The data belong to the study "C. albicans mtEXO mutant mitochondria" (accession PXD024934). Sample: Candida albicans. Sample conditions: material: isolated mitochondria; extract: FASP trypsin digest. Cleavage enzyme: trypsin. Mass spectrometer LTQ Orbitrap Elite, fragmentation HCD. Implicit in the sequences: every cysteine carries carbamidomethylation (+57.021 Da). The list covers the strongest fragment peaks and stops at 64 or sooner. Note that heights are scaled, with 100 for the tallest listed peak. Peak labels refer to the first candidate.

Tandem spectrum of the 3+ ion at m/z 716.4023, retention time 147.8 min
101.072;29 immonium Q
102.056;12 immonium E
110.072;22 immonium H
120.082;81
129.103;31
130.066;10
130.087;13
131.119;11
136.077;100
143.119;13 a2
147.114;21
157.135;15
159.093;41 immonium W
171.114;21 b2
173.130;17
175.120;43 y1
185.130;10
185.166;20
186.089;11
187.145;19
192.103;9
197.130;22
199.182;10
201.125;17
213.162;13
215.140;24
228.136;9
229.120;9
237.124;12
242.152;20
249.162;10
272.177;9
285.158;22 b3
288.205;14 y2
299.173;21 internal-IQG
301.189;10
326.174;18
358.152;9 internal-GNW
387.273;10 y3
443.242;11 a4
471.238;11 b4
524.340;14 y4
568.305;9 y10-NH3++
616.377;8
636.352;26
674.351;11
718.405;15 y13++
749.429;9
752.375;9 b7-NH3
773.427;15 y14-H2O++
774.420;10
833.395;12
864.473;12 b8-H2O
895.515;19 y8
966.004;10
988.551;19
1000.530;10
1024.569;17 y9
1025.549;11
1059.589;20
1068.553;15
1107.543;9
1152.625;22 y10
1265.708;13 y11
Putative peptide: IGNWIQGIIQEGNSIHVIR - confident, 99%
Modified residues: none
Chemical formula: C96H155N29O27
Theoretical neutral mass: 2146.1647 Da
From protein: Protein HRI1 (CAALFM_C307120WA, Q5ADQ3)
Protein positions: 179-197
Species: Candida albicans